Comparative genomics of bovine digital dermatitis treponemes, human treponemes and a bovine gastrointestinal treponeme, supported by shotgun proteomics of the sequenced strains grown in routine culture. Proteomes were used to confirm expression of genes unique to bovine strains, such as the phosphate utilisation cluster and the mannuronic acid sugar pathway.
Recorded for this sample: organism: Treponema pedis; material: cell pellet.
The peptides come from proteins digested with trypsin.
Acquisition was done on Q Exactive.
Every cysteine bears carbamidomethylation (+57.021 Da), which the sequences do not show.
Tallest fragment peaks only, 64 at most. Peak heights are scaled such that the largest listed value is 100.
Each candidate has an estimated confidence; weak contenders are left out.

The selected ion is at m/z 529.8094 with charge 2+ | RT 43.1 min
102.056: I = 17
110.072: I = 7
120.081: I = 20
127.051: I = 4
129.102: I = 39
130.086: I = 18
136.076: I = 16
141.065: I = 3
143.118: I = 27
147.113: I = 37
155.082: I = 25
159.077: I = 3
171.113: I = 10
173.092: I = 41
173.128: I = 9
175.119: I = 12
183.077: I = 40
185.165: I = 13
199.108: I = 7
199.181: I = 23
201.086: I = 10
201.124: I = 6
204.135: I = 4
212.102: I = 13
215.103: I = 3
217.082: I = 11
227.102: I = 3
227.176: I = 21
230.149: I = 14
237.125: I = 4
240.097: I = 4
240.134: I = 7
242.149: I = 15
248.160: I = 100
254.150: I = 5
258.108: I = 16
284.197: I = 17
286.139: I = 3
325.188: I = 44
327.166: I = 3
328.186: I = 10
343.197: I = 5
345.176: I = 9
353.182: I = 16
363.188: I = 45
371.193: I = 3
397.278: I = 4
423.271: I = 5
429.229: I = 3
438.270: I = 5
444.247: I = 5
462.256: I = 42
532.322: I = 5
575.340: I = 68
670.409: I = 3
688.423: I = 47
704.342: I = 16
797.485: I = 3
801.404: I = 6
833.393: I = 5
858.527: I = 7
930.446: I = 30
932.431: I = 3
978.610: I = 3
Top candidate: EAGLILVDTK - very strong, 99%
Molecular formula: C47H83N11O16
Cleavages seen: 8 of 9
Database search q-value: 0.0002
Measured neutral mass: 1057.604 Da
Peak labels:
102.06 → a(1)
129.10 → y(1)-18
130.09 → y(1)-17
143.12 → GL-28 internal
147.11 → y(1)
171.11 → GL internal
173.09 → a(2)
183.08 → b(2)-18
199.18 → LI-28 internal
201.09 → b(2)
215.10 → VD internal
217.08 → DT internal
227.18 → LI internal
230.15 → y(2)-18
240.10 → b(3)-18
242.15 → AGL internal
248.16 → y(2)
258.11 → b(3)
284.20 → GLI internal
328.19 → LVD internal
343.20 → a(4)
345.18 → y(3)-18
353.18 → b(4)-18
363.19 → y(3)
371.19 → b(4)
397.28 → GLIL internal
444.25 → y(4)-18
462.26 → y(4)
575.34 → y(5)
670.41 → y(6)-18
688.42 → y(6)
858.53 → y(8)
Likely interfering peptide: GDILGTVPEGSFTHR (3+), giving y(1) 175.12, b(3) 286.14, y(6) 704.34, y(7) 833.39, y(8) 930.45